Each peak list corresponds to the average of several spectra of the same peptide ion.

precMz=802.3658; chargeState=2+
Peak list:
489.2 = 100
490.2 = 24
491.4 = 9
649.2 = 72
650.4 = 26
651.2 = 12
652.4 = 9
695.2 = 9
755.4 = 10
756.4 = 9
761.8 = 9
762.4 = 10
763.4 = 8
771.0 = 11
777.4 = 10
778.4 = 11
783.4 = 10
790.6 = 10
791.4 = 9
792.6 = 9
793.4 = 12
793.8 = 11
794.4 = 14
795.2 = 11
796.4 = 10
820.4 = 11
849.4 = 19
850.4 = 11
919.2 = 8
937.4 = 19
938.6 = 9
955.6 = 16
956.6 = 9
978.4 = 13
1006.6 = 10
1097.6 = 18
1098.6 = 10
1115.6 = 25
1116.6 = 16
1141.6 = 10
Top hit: VSLYYESLC(cam)PGC(cam)R
Confidence: secure, 99%
Mods: carbamidomethylation on C9 and carbamidomethylation on C12; Molecular formula: C69H106N18O22S2; Theoretical neutral mass: 1602.7170 Da; Share of listed intensity explained: 63%; Protein: Gamma-interferon-inducible lysosomal thiol reductase (ifi30, Q5XJN2); Order taken from the database: V1-Y4, P10-R13
Fragment ions:
ion	m/z
y4+	489.2
y4+ M+1	490.2
y5+	649.2
b6+	755.4
y6+	762.4
precursor-H2O++	793.4
y7+	849.4
y7+ M+1	850.4
b8-H2O+	937.4
b8-H2O+ M+1	938.6
b8+	955.6
b8+ M+1	956.6
y8+	978.4
b9-H2O+	1097.6
b9-H2O+ M+1	1098.6
b9+	1115.6
b9+ M+1	1116.6
y9+	1141.6

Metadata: Sample source (organism): Danio rerio. Fragmented using CID. MS2 resolution: low (0.5 m/z tolerance).